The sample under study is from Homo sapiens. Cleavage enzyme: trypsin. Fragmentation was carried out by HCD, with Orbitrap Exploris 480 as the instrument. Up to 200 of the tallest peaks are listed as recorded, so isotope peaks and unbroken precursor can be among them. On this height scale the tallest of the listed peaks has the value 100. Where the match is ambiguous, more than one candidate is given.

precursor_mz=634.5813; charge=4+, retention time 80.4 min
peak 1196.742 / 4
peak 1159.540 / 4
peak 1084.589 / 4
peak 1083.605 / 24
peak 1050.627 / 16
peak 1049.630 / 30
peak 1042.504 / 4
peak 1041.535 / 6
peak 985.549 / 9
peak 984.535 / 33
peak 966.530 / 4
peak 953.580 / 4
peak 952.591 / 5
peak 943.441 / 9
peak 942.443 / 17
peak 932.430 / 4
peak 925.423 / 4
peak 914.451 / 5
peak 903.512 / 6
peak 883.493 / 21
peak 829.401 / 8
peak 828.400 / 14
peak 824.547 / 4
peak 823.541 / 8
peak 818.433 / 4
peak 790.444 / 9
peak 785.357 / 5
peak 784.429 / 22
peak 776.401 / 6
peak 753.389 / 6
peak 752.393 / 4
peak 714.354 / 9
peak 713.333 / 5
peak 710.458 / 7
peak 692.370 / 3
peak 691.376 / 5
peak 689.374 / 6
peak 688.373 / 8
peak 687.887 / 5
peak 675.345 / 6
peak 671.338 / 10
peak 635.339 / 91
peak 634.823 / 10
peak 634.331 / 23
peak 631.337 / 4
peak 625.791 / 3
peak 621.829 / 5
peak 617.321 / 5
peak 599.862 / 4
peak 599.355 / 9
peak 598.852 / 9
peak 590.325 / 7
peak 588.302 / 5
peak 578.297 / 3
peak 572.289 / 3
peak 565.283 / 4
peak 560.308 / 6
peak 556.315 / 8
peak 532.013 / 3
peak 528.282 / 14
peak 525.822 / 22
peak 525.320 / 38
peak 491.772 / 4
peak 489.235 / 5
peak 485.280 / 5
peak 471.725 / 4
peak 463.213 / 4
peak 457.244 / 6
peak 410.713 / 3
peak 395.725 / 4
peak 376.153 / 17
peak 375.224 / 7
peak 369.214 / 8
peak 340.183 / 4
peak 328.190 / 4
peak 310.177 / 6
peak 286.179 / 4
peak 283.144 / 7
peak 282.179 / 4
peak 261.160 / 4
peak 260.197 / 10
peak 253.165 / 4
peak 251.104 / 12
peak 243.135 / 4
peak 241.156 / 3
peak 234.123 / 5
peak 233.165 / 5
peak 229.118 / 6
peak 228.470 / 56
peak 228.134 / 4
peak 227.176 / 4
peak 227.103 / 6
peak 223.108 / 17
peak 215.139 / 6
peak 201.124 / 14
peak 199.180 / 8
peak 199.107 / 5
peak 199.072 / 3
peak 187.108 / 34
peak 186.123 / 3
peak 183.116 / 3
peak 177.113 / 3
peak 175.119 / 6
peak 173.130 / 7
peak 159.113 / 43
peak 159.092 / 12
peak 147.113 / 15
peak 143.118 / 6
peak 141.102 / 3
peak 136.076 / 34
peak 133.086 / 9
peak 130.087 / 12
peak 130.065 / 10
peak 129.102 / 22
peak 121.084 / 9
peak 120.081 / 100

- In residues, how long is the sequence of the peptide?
  It has 20 residues.

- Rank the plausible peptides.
  IREEWNNFSYFPEITHIVIK (prob. 99%)

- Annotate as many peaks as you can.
  y1 (147.113); y2 (260.197); y6 (710.458); y7 (823.541); y8 (952.591); y9 (1049.630); y9^2 (525.320); y10^2 (598.852); b4 (528.282); b5 (714.354); b6 (828.400); b7 (942.443); b7^2 (471.725); y1-H2O (129.102); y1-NH3 (130.087); b2-NH3 (253.165); b7-NH3 (925.423); b7-NH3^2 (463.213); a7 (914.451); int PEITH (578.297); int PEITHI (691.376); F immonium (120.081); Y immonium (136.076); W immonium (159.092); F immonium+i (121.084); y9^2+i (525.822); y10^2+i (599.355); y10^2+2i (599.862); y7+i (824.547); b6+i (829.401); b7+i (943.441); y9+i (1050.627)
Likely interfering peptide: SVVTVIDVFYK (2+), giving b2 (187.108); b3 (286.179); y2 (310.177); y3 (457.244); y4 (556.315); y5 (671.338); y6 (784.429); y7 (883.493); y8 (984.535); y9 (1083.605)